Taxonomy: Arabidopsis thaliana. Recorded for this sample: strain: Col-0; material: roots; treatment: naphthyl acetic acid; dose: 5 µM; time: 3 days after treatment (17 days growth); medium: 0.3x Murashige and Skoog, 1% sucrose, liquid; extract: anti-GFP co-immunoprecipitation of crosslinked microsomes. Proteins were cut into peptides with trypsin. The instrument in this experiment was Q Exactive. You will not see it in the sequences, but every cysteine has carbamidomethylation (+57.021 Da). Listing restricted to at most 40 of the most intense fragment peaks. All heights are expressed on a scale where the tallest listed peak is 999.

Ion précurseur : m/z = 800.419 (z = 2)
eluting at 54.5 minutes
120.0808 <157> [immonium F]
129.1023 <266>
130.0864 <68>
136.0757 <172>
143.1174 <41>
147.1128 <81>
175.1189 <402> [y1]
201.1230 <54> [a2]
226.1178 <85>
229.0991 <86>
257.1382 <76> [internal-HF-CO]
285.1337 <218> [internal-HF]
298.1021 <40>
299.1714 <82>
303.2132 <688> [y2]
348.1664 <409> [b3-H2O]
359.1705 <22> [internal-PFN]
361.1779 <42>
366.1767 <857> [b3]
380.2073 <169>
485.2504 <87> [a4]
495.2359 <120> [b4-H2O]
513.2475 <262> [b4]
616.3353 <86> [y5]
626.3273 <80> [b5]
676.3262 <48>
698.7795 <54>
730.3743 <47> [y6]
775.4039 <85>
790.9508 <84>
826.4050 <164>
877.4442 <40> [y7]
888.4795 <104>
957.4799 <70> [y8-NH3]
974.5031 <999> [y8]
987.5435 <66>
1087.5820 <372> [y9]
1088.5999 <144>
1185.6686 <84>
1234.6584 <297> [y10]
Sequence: EVHFLPFNPTDKR, 99%
Molecular formula: C74H110N20O20 | Explained intensity: 73% | Bond coverage: 8 of 12 | Precursor neutral mass: 1598.823 Da